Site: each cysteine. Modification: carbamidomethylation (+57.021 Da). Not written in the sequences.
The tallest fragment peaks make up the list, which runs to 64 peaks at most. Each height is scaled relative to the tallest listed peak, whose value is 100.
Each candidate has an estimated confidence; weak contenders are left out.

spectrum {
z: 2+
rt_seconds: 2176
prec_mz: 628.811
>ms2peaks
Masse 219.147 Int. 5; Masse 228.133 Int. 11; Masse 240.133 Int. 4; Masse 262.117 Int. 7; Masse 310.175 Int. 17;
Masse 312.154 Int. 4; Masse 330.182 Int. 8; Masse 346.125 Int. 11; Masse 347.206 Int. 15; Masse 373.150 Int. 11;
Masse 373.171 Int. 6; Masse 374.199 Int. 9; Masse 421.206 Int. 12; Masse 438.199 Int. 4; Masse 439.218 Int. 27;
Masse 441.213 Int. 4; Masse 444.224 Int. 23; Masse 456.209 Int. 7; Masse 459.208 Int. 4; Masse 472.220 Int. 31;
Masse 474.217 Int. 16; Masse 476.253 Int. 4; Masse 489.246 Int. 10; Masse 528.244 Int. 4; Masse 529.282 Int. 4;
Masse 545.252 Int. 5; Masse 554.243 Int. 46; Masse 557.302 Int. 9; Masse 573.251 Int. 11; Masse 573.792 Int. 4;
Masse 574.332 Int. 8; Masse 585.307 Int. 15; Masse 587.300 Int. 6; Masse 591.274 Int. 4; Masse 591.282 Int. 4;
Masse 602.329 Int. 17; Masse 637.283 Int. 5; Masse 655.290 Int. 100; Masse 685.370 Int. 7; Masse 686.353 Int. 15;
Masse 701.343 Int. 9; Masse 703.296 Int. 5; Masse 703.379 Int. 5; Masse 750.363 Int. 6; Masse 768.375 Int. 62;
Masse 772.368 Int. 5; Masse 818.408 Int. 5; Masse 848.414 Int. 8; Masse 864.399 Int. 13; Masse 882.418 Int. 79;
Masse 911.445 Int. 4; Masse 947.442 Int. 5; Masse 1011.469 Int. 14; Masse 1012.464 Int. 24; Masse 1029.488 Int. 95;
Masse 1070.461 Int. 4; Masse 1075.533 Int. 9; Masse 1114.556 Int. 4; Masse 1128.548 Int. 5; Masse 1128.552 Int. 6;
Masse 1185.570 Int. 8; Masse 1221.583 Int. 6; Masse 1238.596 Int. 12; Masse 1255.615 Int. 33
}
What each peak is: y5 655.290, y8 1029.488, y7 882.418, y6 768.375, y4 554.243, b5-NH3 472.220, y3 439.218, y8-NH3 1012.464, y2 310.175, b6 602.329, internal-TDEK 474.217, b6-NH3 585.307, b7-NH3 686.353, y8-H2O 1011.469, y7-H2O 864.399, y3-H2O 421.206, b3 228.133, internal-TDE 346.125, b5 489.246, b10 1075.533, y10 1185.570, a6 574.332, internal-FN 262.117, b7-H2O 685.370, internal-DEK 373.171, y6-H2O 750.363, y9 1128.552, b7 703.379, y5-H2O 637.283, b9 947.442, b8 818.408, internal-LTDE 459.208
What it could be:
1. AGVFNLTDEKY	very high, 99%
Modified residues: none | Chemical formula: C57H85N13O19 | Calculated mass: 1255.6085 Da | Matched intensity: 74% | Bond coverage: 10 of 10 | Observed mass: 1255.607 Da | Termini: one end was not made by the enzyme | Order not shown by the fragments: none

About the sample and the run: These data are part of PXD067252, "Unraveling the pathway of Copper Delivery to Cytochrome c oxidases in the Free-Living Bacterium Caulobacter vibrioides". Organism: Caulobacter vibrioides NA1000. The sample: strain: NA1000; material: whole cells. Protein cleavage by trypsin. Instrument = timsTOF Pro.